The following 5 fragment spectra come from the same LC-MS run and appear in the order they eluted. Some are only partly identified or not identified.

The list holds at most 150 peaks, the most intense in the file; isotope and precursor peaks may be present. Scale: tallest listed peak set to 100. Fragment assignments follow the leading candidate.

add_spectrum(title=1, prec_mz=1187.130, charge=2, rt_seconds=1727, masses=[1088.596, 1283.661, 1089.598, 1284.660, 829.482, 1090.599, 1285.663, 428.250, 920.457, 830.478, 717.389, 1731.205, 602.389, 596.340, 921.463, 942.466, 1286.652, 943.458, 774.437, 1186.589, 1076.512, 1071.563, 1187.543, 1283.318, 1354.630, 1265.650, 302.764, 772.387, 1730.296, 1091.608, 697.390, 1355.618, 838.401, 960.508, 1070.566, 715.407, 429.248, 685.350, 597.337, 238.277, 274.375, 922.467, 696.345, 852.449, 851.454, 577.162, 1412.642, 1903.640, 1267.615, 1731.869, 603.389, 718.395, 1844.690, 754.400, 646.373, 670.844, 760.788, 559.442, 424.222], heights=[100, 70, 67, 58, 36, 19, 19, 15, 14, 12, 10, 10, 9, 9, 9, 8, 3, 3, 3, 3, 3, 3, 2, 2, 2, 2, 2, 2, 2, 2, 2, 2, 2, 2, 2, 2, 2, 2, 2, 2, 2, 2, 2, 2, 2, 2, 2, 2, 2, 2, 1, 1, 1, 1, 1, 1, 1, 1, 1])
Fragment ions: no ion series assigned
Peptide call: unidentified

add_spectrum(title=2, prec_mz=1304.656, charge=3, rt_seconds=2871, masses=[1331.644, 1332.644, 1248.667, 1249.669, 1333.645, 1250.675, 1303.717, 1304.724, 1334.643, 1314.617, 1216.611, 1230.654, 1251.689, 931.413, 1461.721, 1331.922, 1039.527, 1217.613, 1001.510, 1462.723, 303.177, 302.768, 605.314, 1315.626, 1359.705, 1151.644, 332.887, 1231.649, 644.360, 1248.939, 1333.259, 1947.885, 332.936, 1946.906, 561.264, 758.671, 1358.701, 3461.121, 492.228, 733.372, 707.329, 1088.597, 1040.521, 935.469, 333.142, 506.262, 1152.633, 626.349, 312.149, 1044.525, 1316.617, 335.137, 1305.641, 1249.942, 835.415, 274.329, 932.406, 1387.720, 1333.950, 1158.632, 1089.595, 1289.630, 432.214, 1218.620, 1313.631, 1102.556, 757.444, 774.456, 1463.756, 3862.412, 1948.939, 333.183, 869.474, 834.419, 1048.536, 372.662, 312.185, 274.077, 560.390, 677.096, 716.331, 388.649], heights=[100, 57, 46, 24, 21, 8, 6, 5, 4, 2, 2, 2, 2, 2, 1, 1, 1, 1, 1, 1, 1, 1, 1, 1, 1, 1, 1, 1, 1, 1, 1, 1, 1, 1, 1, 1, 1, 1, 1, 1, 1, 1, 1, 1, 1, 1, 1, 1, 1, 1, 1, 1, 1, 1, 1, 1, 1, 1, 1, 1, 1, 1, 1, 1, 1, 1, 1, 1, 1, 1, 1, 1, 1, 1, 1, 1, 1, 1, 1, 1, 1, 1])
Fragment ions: 303.177 -> y2+ | 1331.644 -> y22++ | 834.419 -> b7+ | 1248.667 -> b11+ | 1088.597 -> b20++ | 1230.654 -> b11-H2O+ | 1387.720 -> b12-NH3+ | 835.415 -> b7+ isotope | 1231.649 -> b11-H2O+ isotope | 1249.669 -> b11+ isotope | 1250.675 -> b11+ 2nd isotope | 1251.689 -> b11+ 3rd isotope
Peptide call: SIFRGSWMLVARAVPFNAATFLGYEYALEWC[Carbamidomethyl]QR with an M+2 precursor (prob. 0.55)

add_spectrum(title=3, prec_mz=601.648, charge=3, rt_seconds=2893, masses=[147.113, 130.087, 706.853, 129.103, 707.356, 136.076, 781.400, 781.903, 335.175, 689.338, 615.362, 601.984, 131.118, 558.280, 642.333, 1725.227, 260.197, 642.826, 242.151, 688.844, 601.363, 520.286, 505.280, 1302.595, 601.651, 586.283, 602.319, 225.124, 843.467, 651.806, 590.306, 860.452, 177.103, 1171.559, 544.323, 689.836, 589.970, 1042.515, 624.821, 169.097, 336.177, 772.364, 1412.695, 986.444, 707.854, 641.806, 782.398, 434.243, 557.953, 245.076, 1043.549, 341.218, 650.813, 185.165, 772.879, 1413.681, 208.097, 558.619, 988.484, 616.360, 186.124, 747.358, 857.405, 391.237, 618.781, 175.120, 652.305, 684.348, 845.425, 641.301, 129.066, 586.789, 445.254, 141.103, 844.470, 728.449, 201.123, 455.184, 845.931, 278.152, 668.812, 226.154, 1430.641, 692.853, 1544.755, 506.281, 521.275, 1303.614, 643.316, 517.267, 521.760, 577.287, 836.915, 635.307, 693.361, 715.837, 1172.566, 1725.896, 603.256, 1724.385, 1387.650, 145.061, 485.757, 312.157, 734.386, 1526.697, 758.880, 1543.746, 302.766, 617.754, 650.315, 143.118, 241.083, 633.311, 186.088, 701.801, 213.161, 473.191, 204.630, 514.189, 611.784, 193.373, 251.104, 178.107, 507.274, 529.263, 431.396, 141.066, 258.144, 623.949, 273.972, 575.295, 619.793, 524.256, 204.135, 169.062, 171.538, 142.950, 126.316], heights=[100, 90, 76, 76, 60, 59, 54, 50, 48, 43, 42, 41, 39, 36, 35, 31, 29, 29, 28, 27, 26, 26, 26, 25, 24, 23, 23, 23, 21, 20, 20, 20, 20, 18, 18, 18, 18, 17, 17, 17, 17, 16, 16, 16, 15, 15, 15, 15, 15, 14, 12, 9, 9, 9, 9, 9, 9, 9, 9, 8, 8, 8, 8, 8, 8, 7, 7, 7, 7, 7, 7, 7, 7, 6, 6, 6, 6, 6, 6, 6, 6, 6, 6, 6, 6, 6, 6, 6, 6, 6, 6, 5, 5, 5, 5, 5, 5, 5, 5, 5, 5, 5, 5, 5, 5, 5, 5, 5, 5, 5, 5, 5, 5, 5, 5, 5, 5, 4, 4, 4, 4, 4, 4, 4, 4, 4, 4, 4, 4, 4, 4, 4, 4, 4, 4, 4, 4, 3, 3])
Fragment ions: 147.113 -> y1+ | 260.197 -> y2+ | 391.237 -> y3+ | 520.286 -> y4+ | 635.307 -> y5+ | 517.267 -> y8++ | 688.844 -> y11++ | 781.400 -> y12++ | 845.425 -> y13++ | 242.151 -> b2+ | 642.333 -> b10++ | 1412.695 -> b11+ | 706.853 -> b11++ | 1543.746 -> b12+ | 772.364 -> b12++ | 129.103 -> y1-H2O+ | 130.087 -> y1-NH3+ | 1544.755 -> y12-NH3+ | 772.879 -> y12-NH3++ | 836.915 -> y13-NH3++ | 225.124 -> b2-NH3+ | 1526.697 -> b12-NH3+ | 601.651 -> p+++ | 529.263 -> int K[Carbamidomethyl]EVD | 601.984 -> p+++ isotope | 602.319 -> p+++ 2nd isotope | 707.356 -> b11++ isotope | 707.854 -> b11++ 2nd isotope | 781.903 -> y12++ isotope | 782.398 -> y12++ 2nd isotope | 845.931 -> y13++ isotope
Peptide call: LQK[Carbamidomethyl]EVDRLEDEMIK (prob. 0.70)

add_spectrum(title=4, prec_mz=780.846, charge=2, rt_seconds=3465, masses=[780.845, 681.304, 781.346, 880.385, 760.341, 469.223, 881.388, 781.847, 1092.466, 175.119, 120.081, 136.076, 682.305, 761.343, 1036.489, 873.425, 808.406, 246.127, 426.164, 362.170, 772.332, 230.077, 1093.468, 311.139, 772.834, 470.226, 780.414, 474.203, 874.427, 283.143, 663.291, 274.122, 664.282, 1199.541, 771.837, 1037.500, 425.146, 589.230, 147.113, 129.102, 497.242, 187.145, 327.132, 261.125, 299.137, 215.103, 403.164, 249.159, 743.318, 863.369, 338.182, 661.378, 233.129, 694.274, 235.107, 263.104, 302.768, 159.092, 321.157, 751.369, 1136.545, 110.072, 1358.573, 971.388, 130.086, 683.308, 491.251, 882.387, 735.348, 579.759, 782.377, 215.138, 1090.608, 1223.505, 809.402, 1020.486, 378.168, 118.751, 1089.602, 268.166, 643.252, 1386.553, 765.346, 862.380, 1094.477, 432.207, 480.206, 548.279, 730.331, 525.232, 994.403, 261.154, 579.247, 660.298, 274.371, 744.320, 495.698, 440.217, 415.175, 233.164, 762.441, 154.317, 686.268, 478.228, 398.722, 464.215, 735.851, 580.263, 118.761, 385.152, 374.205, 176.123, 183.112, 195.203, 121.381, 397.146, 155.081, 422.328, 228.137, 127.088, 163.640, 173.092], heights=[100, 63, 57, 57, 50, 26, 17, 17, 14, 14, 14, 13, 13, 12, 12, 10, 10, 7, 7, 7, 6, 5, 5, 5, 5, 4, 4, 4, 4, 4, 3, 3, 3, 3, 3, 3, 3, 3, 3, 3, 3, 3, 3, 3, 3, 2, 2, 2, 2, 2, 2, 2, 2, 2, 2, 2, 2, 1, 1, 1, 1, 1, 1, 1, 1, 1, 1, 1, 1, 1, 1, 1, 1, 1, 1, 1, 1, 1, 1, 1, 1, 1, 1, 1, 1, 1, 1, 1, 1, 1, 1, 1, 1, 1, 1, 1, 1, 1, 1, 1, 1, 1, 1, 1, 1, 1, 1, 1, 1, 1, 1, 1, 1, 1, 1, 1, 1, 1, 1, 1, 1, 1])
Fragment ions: 175.119 -> y1+ | 338.182 -> y2+ | 469.223 -> y3+ | 681.304 -> y5+ | 1136.545 -> y10+ | 274.122 -> b2+ | 425.146 -> b3+ | 880.385 -> b8+ | 1092.466 -> b10+ | 1223.505 -> b11+ | 321.157 -> y2-NH3+ | 663.291 -> y5-H2O+ | 664.282 -> y5-NH3+ | 862.380 -> b8-H2O+ | 246.127 -> a2+ | 771.837 -> p-H2O++ | 772.332 -> p-NH3++ | 780.845 -> p++ | 136.076 -> Y immonium | 176.123 -> y1+ isotope | 470.226 -> y3+ isotope | 682.305 -> y5+ isotope | 683.308 -> y5+ 2nd isotope | 772.834 -> p-NH3++ isotope | 781.346 -> p++ isotope | 781.847 -> p++ 2nd isotope | 881.388 -> b8+ isotope | 882.387 -> b8+ 2nd isotope | 1093.468 -> b10+ isotope | 1094.477 -> b10+ 2nd isotope
Peptide call: C[Carbamidomethyl]LEAVGLDPDMYR plus a sodium ion in place of a proton (+21.982 Da), site not determined (prob. 0.90)

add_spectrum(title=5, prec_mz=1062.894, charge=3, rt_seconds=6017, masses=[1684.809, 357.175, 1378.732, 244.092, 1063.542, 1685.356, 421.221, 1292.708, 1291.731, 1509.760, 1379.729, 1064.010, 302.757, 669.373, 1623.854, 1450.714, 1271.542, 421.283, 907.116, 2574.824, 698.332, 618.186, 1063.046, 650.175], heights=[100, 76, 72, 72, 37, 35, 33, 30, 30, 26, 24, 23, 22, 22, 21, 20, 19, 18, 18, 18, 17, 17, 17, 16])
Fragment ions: 669.373 -> y7+ | 1291.731 -> y13+ | 1378.732 -> y14+ | 1509.760 -> y15+ | 244.092 -> b2+ | 357.175 -> b3+ | 1450.714 -> b12+ | 1379.729 -> y14+ isotope
Peptide call: NELFLDVLEYVN[Deamidated]LLMSPQGQVLSAHVAGK with an M+1 precursor (prob. 0.45) or NELFLDVLEYVNLLMSPQGQVLSAHVAGK with an M+2 precursor (prob. 0.35)
A deamidated peptide is hard to tell from a heavier isotope of the unmodified one.

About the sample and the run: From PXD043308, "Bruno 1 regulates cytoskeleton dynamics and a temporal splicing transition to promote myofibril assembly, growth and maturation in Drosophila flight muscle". Taxonomy: Drosophila melanogaster. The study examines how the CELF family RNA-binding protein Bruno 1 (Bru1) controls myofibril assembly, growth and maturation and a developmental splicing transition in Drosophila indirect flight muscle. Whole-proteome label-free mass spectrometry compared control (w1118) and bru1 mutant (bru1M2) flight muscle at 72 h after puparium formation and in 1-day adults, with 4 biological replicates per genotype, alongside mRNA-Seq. Sample details: material: flight muscle. Proteolysis: trypsin. Fragmentation by HCD; spectra measured on Q Exactive HF.